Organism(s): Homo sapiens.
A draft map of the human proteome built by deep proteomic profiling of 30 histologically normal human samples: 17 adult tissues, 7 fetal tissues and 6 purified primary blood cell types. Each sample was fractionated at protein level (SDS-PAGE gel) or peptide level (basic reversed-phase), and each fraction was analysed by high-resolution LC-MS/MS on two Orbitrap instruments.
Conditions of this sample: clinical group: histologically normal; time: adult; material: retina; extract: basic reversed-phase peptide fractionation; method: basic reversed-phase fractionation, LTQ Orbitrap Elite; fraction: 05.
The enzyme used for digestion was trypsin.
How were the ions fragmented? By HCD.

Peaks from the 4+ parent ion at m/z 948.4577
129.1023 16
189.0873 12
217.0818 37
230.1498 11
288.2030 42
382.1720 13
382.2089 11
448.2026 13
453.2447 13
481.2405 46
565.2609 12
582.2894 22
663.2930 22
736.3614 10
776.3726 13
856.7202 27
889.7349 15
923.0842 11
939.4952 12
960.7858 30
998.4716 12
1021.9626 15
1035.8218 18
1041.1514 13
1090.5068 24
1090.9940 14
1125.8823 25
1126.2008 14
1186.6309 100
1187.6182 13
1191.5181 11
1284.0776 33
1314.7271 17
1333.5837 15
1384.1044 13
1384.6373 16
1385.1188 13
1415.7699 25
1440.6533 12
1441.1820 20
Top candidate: SEAQGPVQILTVGQSDHAQDAGETAAGGGERPSGQDLR isolated at M+1
Confidence: fairly confident, 90%
Modified residues: none | Calculated monoisotopic mass: 3788.7950 Da | Share of listed intensity explained: 36%
Peak labels: 189.0873: a(2), 217.0818: b(2), 288.2030: y(2), 736.3614: y(15) 2+, 923.0842: y(28) 3+, 960.7858: y(29) 3+, 998.4716: y(30) 3+, 1021.9626: y(21) 2+, 1041.1514: y(31) 3+, 1090.5068: y(22) 2+, 1191.5181: y(24) 2+, 1284.0776: y(26) 2+, 1333.5837: y(27) 2+, 1384.1044: y(28) 2+, 1440.6533: y(29) 2+